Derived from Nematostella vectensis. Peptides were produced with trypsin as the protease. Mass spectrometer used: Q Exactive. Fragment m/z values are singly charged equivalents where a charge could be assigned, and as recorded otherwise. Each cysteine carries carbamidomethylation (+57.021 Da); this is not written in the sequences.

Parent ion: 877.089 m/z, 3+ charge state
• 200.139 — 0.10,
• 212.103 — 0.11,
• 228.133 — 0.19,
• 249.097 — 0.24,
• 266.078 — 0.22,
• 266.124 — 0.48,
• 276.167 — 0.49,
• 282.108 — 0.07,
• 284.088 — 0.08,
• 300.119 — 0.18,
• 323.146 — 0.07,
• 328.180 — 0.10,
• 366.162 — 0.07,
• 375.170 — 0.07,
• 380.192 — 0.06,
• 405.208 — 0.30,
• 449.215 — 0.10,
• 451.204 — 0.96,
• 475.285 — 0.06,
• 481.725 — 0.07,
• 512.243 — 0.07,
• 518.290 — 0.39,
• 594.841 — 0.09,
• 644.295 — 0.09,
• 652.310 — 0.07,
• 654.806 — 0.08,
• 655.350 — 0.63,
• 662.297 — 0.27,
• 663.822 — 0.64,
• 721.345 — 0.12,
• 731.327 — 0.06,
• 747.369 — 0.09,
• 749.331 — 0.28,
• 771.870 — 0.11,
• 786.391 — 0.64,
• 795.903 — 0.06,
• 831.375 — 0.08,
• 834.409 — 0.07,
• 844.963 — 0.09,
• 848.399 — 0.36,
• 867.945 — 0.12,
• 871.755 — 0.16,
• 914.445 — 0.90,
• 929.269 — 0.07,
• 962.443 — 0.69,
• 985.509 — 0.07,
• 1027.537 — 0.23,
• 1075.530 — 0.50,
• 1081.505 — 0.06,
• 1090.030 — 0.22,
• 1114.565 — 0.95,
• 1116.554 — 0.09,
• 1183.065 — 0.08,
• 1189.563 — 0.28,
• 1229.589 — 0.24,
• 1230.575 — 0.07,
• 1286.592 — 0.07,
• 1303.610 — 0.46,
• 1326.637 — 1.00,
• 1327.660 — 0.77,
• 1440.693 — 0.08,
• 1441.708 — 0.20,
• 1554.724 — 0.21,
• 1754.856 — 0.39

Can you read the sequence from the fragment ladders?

Precursor record: m/z 877.089 | charge 3+ | neutral mass 2628.245 Da.

We read the y series from the C-terminus, starting from water plus a proton (19.018):
y2 276.167: +257.149 = a gap (could be E + K, or R + T, in either order)
y3 405.208: +129.041 = E
y4 518.290: +113.082 = L/I
y5 655.350: +137.060 = H
y6 786.391: +131.041 = M
y7 914.445: +128.054 = Q
y8 1027.537: +113.092 = L/I
y9 1114.565: +87.028 = S
y10 1229.589: +115.024 = D
y11 1326.637: +97.048 = P
y12 1440.693: +114.056 = N
y13 1554.724: +114.031 = N
Delta mass, final y ion to intact peptide (MH+): 1074.53 = a gap (residues unknown)

For the b series, read from the N-terminus and start from a proton (1.007):
b2 266.124: +265.117 = a gap (could be H + Q, in either order)
b3 323.146: +57.022 = G
b4 451.204: +128.058 = Q
b6 662.297: +211.093 = a gap (could be N + P, in either order)
b7 749.331: +87.034 = S
b8 848.399: +99.068 = V
b9 962.443: +114.044 = N
b10 1075.530: +113.087 = L/I
b11 1189.563: +114.033 = N
b12 1303.610: +114.047 = N

Together the steps give [265.117 Da]GQ[211.093 Da]SVNLNNPDSLQMHLE[257.149 Da], with each open stretch written as its mass. Each L may be isoleucine.

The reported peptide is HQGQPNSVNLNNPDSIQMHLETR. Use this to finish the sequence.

HQ accounts for the 265.117 gap (calc. 265.117).
PN accounts for the 211.093 gap (calc. 211.096).
TR accounts for the 257.149 gap (calc. 257.149).
The whole peptide comes to 2628.246 Da, against 2628.245 measured.

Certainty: very strong
Ions assigned: 1326.637 [y11] | 451.204 [b4] | 1114.565 [y9] | 914.445 [y7] | 962.443 [b9] | 663.822 [y11++] | 786.391 [y6] | 655.350 [y5] | 1075.530 [b10] | 276.167 [y2] | 266.124 [b2] | 1303.610 [b12] | 518.290 [y4] | 848.399 [b8] | 405.208 [y3] | 749.331 [b7] | 1189.563 [b11] | 662.297 [b6] | 1229.589 [y10] | 249.097 [b2-NH3] | 1027.537 [y8] | 1090.030 [y19++] | 1554.724 [y13] | 228.133 [internal NL] | 300.119 [internal PDS] | 212.103 [internal PN] | 449.215 [y7-NH3++] | 328.180 [y5++] | 200.139 [internal NL-CO] | 644.295 [b6-H2O] | 831.375 [b8-NH3] | 1440.693 [y12] | 834.409 [y14++] | 366.162 [b7-H2O++] | 282.108 [internal PDS-H2O] | 1286.592 [b12-NH3] | 512.243 [internal PNSVN] | 652.310 [b12++] | 323.146 [b3] | 375.170 [b7++] | 481.725 [b9++] | 1081.505 [y19-NH3++] | 731.327 [b7-H2O] | 380.192 [internal HLE]